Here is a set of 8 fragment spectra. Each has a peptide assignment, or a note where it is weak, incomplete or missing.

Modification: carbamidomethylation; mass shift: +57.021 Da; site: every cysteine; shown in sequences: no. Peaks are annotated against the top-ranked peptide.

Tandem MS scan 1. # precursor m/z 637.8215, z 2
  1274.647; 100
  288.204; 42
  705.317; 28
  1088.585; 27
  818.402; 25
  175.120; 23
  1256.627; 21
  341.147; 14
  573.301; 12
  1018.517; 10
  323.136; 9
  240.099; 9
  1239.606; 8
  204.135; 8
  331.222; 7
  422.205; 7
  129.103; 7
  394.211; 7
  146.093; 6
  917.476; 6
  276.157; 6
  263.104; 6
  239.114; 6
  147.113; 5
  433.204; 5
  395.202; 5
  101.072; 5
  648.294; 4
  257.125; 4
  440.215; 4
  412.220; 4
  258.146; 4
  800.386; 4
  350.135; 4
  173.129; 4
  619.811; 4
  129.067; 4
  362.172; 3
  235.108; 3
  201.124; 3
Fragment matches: 147.113 (y1 +K), 204.135 (y2 +G), 433.204 (y4 +NN[+0.9840]), 648.294 (y6 +SQ), 705.317 (y7 +G), 818.402 (y8 +L), 917.476 (y9 +V), 1018.517 (y10 +T), 257.125 (b2 +QQ), 129.103 (y1-18), 800.386 (y8-18), 239.114 (b2-18), 240.099 (b2-17), 341.147 (b3-17), 440.215 (b4-17), 101.072 (a1), 258.146 (int(LGS))
Sequence: QQTVLGSQNN[+0.9840]GK (prob. 0.85); or QQTVLGSQN[+0.9840]NGK (prob. 0.10)
Calculated mass: 1273.6262 Da; Bond coverage: 8 of 11; Neutral mass: 1273.628 Da

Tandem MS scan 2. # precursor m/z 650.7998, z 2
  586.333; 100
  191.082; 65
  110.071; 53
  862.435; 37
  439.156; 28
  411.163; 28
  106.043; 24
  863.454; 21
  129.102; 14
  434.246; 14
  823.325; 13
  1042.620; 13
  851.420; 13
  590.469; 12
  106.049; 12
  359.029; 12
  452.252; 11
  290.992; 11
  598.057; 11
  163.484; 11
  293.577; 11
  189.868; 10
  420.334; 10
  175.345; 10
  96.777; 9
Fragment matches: 862.435 (y8), 439.156 (b4), 823.325 (b8), 129.102 (y1-18), 411.163 (a4), 110.071 (H immonium)
Sequence: DEGHPEGTPPHK (prob. 0.60)
Neutral mass: 1299.585 Da

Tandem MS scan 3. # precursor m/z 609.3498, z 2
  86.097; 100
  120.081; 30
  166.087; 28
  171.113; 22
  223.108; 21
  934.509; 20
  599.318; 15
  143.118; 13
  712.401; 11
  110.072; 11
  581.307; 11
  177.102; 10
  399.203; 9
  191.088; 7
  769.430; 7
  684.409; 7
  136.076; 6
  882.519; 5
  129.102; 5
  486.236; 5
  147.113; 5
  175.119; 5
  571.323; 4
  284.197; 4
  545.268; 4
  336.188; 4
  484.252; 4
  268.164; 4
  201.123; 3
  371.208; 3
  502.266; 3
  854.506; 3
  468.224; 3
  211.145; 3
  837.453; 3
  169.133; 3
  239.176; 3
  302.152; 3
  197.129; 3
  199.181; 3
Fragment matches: 166.087 (y1 +F), 223.108 (y2 +G), 336.188 (y3 +I), 837.453 (y8), 934.509 (y9 +P), 171.113 (b2 +GL), 284.197 (b3 +L), 769.430 (b8), 882.519 (b9 +L), 143.118 (a2), 201.123 (int(SL)), 211.145 (int(LP)), 302.152 (int(PGF)), 399.203 (int(PPGF)), 486.236 (int(PPGFS)), 502.266 (int(PGFSL)), 599.318 (int(PPGFSL)), 86.097 (L/I immonium), 120.081 (F immonium)
Sequence: GLLPPGFSLIGF (prob. 0.99)
Calculated mass: 1216.6856 Da; Bond coverage: 7 of 11; Neutral mass: 1216.685 Da

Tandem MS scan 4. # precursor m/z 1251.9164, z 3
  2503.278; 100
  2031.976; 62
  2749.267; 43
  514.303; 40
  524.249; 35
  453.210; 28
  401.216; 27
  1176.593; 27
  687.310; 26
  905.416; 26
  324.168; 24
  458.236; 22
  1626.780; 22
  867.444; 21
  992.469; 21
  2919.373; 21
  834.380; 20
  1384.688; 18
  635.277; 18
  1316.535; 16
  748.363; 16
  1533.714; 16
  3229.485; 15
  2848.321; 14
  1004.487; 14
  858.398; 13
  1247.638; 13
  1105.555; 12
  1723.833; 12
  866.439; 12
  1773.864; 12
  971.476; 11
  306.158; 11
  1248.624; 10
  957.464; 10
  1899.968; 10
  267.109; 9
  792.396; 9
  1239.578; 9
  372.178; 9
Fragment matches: 401.216 (y3 +PER), 514.303 (y4 +I), 792.396 (y6 +YD), 992.469 (y8 +AE), 1105.555 (y9 +L), 1176.593 (y10 +A), 1247.638 (y11 +A), 1384.688 (y12 +H), 1626.780 (y15 +GAN), 1773.864 (y16 +F), 1239.578 (y22^2), 2749.267 (y25 +GVD), 2848.321 (y26 +V), 2919.373 (y27 +A), 1533.714 (y28^2 +F), 3229.485 (y29 +Y), 324.168 (b3 +SVH), 453.210 (b4 +E), 524.249 (b5 +A), 687.310 (b6 +Y), 834.380 (b7 +F), 905.416 (b8 +A), 1004.487 (b9 +V), 306.158 (b3-18), 267.109 (int(HE))
Sequence: SVHEAYFAVGVDCVETNTFGANHAALAEYDIPER selected as M+1 (prob. 0.99)
Calculated mass: 3751.7213 Da; Bond coverage: 18 of 33; Neutral mass: 3752.727 Da (M+1 peak)

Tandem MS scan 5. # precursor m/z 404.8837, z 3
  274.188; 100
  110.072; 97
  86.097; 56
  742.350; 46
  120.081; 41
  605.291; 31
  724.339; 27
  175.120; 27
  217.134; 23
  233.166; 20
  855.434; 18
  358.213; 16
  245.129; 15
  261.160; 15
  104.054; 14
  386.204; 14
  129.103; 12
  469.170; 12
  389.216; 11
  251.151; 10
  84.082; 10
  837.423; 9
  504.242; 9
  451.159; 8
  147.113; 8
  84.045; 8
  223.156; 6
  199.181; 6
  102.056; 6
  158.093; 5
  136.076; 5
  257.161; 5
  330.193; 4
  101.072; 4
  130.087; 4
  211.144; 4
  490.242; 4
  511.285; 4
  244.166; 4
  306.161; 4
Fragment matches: 175.120 (y1 +R), 274.188 (y2 +V), 389.216 (y3 +D), 504.242 (y4 +D), 605.291 (y5 +T), 742.350 (y6 +H), 855.434 (y7 +L), 245.129 (b2 +PF), 358.213 (b3 +L), 158.093 (y1-17), 257.161 (y2-17), 724.339 (y6-18), 837.423 (y7-18), 217.134 (a2), 223.156 (int(LH-28)), 233.166 (int(FL-28)), 251.151 (int(LH)), 261.160 (int(FL)), 469.170 (int(HTDD)), 86.097 (L/I immonium), 110.072 (H immonium), 120.081 (F immonium)
Sequence: PFLLHTDDVR (prob. 0.99)
Calculated mass: 1211.6299 Da; Bond coverage: 8 of 9; Neutral mass: 1211.629 Da

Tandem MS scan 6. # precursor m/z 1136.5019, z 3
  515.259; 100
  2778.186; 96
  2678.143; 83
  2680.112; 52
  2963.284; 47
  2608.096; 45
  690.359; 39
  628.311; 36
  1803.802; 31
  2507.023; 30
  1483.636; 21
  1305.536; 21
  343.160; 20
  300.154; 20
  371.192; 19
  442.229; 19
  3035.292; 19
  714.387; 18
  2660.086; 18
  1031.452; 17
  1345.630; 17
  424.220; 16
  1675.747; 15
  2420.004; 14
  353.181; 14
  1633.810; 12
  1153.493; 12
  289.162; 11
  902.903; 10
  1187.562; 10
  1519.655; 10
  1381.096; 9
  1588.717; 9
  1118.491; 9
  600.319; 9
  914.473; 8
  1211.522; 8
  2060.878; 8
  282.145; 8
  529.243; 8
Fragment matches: 289.162 (y2 +NR), 515.259 (y4 +PE), 714.387 (y6 +AK), 914.473 (y8 +AE), 1187.562 (y11 +SGE), 1345.630 (y13 +SA), 1588.717 (y16 +GGE), 1675.747 (y17 +S), 1803.802 (y19 +GA), 2420.004 (y25), 2507.023 (y26 +S), 2608.096 (y27 +T), 2778.186 (y29 +VA), 3035.292 (y31 +AW), 300.154 (b3 +EAV), 371.192 (b4 +A), 442.229 (b5 +A), 628.311 (b6 +W), 2060.878 (b22), 1381.096 (y29-17^2), 282.145 (b3-18), 353.181 (b4-18), 424.220 (b5-18)
Sequence: EAVAAWVATSDEDGAEGASGGESASGEAEAKPENR selected as M+2 (prob. 0.90)
Calculated mass: 3404.4876 Da; Bond coverage: 16 of 34; Neutral mass: 3406.484 Da (M+2 peak)

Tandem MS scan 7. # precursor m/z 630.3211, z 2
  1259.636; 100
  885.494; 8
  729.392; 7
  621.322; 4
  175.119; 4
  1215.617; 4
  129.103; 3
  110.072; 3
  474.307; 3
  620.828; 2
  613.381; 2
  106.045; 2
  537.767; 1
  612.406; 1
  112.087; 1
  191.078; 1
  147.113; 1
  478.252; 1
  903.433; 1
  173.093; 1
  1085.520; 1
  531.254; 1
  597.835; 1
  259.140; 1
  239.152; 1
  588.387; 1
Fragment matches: 175.119 (y1 +R), 729.392 (y7), 885.494 (y8 +R), 173.093 (b2 +AT), 531.254 (b5 +SDR), 1085.520 (b11), 259.140 (y2-17), 621.322 (p-18^2), 1259.636 (p), 112.087 (R-17 immonium)
Sequence: ATSDRPSPATTR (prob. 0.90)
Calculated mass: 1258.6266 Da; Bond coverage: 4 of 11; Neutral mass: 1258.628 Da

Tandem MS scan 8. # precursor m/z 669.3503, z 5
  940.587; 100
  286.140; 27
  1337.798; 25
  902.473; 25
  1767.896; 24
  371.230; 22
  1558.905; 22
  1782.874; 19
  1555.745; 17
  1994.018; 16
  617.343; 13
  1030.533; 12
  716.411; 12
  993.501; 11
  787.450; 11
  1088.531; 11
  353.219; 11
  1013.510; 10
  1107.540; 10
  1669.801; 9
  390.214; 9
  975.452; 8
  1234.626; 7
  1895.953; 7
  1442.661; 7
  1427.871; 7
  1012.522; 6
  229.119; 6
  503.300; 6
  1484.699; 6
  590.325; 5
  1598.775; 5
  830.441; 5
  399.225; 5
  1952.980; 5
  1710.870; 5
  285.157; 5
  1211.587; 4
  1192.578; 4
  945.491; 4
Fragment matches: 390.214 (y3 +GWK), 503.300 (y4 +L), 617.343 (y5 +N), 716.411 (y6 +V), 787.450 (y7 +A), 902.473 (y8 +D), 1030.533 (y9 +Q), 1234.626 (y11 +GF), 1710.870 (b17), 1767.896 (b18 +G), 1012.522 (y9-18), 1013.510 (y9-17), 285.157 (int(GLN)), 286.140 (int(DAV))
Sequence: VLLAGDACHIHLPAGGQGLNLGFQDAVNLGWK selected as M+1 (prob. 0.80); or VLLAGDACHIHLPAGGQGLN[+0.9840]LGFQDAVNLGWK (prob. 0.10)
Neutral mass: 3341.715 Da (M+1 peak)

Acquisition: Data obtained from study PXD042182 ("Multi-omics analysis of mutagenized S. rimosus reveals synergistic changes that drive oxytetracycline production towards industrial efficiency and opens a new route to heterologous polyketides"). Species sampled: Streptomyces rimosus subsp. rimosus. Enzymatic digestion was performed using trypsin. Acquisition was done on Q Exactive HF. Charge deconvolution was applied to those fragments whose charge was readable.